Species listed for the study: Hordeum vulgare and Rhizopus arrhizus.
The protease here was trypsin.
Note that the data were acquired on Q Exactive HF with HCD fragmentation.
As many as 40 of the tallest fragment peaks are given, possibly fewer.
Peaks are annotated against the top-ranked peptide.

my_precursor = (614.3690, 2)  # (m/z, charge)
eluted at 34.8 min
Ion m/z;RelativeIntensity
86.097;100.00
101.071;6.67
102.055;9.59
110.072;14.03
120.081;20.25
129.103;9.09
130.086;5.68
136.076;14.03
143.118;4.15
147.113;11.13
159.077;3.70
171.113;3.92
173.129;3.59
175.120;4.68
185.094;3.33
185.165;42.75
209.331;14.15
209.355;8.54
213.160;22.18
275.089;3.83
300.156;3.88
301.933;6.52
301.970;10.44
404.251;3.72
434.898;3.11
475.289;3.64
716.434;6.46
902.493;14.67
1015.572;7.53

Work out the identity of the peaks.
86.10 imm L/I | 101.07 imm Q | 102.06 imm E | 129.10 y1-H2O | 130.09 y1-NH3 | 143.12 internal LG-CO | 147.11 y1 | 159.08 internal AS | 171.11 internal LG | 185.17 a2 | 213.16 b2 | 300.16 internal LGE | 404.25 y4 | 475.29 y5 | 716.43 y7 | 902.49 y9 | 1015.57 y10

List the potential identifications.
  LVLGELQASAVK (0.99)

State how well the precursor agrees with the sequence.
From the calculated m/z, 614.3690, an error of 0.0 ppm follows.